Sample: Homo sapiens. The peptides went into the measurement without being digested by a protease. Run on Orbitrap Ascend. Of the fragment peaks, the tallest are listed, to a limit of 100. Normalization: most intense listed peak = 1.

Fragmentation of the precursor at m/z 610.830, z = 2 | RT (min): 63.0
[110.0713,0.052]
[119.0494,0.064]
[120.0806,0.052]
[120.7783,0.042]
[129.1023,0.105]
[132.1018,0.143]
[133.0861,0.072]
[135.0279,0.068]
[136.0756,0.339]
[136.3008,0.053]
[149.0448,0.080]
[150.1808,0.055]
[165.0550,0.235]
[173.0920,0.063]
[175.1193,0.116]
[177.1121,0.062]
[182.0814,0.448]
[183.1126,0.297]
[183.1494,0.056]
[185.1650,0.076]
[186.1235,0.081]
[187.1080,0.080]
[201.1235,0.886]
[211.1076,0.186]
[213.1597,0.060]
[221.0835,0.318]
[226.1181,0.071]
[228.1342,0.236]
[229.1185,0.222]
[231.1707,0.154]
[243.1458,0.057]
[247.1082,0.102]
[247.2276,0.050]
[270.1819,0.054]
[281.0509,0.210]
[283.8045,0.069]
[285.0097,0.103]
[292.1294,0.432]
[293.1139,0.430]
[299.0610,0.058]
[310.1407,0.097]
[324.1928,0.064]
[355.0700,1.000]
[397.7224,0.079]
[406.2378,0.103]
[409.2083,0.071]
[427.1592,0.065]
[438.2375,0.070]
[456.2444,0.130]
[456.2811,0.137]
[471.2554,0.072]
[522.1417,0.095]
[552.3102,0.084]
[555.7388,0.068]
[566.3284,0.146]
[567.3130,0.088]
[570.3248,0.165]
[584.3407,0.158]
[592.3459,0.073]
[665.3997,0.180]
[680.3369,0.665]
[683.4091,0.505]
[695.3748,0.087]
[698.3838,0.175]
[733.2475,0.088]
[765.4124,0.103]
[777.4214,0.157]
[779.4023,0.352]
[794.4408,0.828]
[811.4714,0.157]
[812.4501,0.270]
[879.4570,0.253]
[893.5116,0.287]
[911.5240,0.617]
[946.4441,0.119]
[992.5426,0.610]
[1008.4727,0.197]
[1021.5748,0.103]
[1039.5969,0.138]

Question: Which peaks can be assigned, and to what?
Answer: 182.0814 y1 +Y | 310.1407 y2 +Q | 409.2083 y3 +V | 765.4124 y6 +KVE | 879.4570 y7 +N | 992.5426 y8 +L | 229.1185 b2 +EV | 456.2444 b4 +LN | 584.3407 b5 +K | 683.4091 b6 +V | 812.4501 b7 +E | 911.5240 b8 +V | 292.1294 y2-H2O | 293.1139 y2-NH3 | 211.1076 b2-H2O | 324.1928 b3-H2O | 438.2375 b4-H2O | 566.3284 b5-H2O | 567.3130 b5-NH3 | 665.3997 b6-H2O | 794.4408 b7-H2O | 397.7224 b7-H2O(2+) | 893.5116 b8-H2O | 1021.5748 b9-H2O | 201.1235 a2 | 185.1650 internal VL-CO | 213.1597 internal VL | 228.1342 internal LN | 243.1458 internal NK | 456.2811 internal KVEV | 471.2554 internal NKVE | 136.0756 Y immonium

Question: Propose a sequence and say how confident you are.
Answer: EVLNKVEVQY (prob. 99%)

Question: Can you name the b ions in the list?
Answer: b2, b4, b5, b6, b7 and b8.

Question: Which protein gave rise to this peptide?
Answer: Adenylosuccinate synthetase isozyme 2 (ADSS2, P30520), residues 393 to 402.

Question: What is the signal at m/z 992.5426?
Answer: Ion: y8. m/z: 992.5426. Corresponds to the last 8 residues (LNKVEVQY), charge 1+.

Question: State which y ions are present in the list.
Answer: y1, y2, y3, y6, y7 and y8.